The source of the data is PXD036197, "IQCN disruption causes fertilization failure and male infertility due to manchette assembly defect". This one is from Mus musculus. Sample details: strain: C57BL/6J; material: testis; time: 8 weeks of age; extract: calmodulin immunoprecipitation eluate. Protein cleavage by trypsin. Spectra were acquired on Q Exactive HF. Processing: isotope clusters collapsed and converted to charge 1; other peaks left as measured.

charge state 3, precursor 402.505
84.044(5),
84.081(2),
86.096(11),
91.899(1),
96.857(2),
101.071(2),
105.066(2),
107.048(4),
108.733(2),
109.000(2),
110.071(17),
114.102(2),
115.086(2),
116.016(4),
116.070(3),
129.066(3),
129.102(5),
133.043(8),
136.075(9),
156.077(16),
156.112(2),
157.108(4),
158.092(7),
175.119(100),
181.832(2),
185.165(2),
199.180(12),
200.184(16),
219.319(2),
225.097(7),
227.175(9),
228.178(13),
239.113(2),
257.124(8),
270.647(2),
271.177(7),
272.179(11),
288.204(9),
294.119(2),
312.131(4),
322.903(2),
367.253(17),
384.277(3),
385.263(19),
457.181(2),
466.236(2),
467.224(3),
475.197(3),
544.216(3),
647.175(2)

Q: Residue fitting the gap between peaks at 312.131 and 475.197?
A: gap=163.066; residue=tyrosine (Y); residue mass=163.063

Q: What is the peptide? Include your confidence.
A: HSSYSC(+57.02)QVTH
Reliability: almost certain

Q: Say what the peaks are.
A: 156.077 = y1; 257.124 = y2; 129.066 = y2++; 225.097 = b2; 312.131 = b3; 475.197 = b4; 239.113 = y2-H2O; 466.236 = y4-H2O; 467.224 = y4-NH3; 294.119 = b3-H2O; 457.181 = b4-H2O; 544.216 = b5-H2O; 84.044 = imm(Q-NH3); 101.071 = imm(Q); 110.071 = imm(H); 133.043 = imm(C(cam)); 136.075 = imm(Y)

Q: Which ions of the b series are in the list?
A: b2, b3 and b4.

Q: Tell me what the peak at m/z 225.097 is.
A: The peak at m/z 225.097 belongs to b2, i.e. the first 2 residues (HS), charge 1+.

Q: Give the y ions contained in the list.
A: y1 and y2.

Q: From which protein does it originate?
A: Ig lambda-1 chain C region (P01843), residues 81 to 90; number of other genes with the same peptide: 5.